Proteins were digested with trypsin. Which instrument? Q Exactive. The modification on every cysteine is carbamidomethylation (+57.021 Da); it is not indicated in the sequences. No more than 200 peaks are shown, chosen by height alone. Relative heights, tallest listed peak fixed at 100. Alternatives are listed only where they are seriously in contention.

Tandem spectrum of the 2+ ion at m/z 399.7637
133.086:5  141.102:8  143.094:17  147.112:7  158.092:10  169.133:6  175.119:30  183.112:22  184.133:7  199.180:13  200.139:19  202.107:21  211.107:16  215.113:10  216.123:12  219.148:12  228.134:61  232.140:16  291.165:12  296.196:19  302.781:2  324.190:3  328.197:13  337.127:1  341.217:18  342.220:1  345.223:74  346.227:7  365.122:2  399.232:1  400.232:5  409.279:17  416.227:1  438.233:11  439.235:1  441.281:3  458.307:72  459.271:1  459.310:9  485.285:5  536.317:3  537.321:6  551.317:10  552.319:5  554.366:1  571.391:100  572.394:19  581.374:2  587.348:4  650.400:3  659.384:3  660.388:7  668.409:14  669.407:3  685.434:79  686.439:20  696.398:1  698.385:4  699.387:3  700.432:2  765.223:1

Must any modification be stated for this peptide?
No, none to report.

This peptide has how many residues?
Peptide length = 7 residues.

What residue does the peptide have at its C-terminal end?
It is arginine (R).

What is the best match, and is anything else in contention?
INLIIGR
Estimated probability: 0.98

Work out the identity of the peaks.
y1-17 = 158.092, y1 = 175.119, a2 = 200.139, b2-17 = 211.107, y2-17 = 215.113, b2 = 228.134, y2 = 232.140, b3-17 = 324.190, y3-17 = 328.197, b3 = 341.217, b3 isotope = 342.220, y3 = 345.223, y3 isotope = 346.227, y4-17 = 441.281, y4 = 458.307, y4 isotope = 459.310, y5-17 = 554.366, y5 = 571.391, y5 isotope = 572.394, y6-17 = 668.409, y6-17 isotope = 669.407, y6 = 685.434, y6 isotope = 686.439

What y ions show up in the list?
y1, y2, y3, y4, y5 and y6.

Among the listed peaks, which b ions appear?
b2 and b3.